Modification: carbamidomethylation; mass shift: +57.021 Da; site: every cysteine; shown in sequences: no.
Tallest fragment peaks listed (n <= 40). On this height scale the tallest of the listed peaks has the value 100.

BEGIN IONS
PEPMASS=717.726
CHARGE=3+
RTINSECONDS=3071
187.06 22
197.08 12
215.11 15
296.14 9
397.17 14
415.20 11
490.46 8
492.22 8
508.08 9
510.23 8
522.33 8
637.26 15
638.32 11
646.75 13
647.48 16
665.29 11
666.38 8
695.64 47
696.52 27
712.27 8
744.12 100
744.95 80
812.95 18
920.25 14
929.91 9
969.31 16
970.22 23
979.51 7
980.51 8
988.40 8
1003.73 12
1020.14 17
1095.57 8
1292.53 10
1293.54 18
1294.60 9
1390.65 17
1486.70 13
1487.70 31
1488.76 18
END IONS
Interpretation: LTVTLHPPPTDSTLRPMFK (0.90)
Molecular formula: C98H159N25O27S
Monoisotopic mass: 2150.1558 Da
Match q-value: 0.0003
From protein: Titin (TTN, Q8WZ42)
Protein positions: 32707-32725
Species: Homo sapiens
Peak annotations: a2 at 187.06 | b2-H2O at 197.08 | b2 at 215.11 | b3-H2O at 296.14 | b4-H2O at 397.17 | b4 at 415.20 | b5-H2O at 510.23 | y4 at 522.33 | a6 at 637.26 | y11++ at 646.75 | b6 at 665.29 | y12++ at 695.64 | y13++ at 744.12 | b17++ at 929.91 | y17++ at 969.31 | y8 at 979.51 | y11 at 1292.53 | y13 at 1486.70

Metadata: Derived from Homo sapiens. Sample conditions: material: skeletal muscle biopsy; clinical group: healthy (no neuromuscular disorder); extract: whole tissue protein lysate, tryptic digest. The digestion used trypsin. Spectra from Orbitrap Fusion Lumos, fragmentation method HCD. Fragment m/z values are accurate only to about 0.5.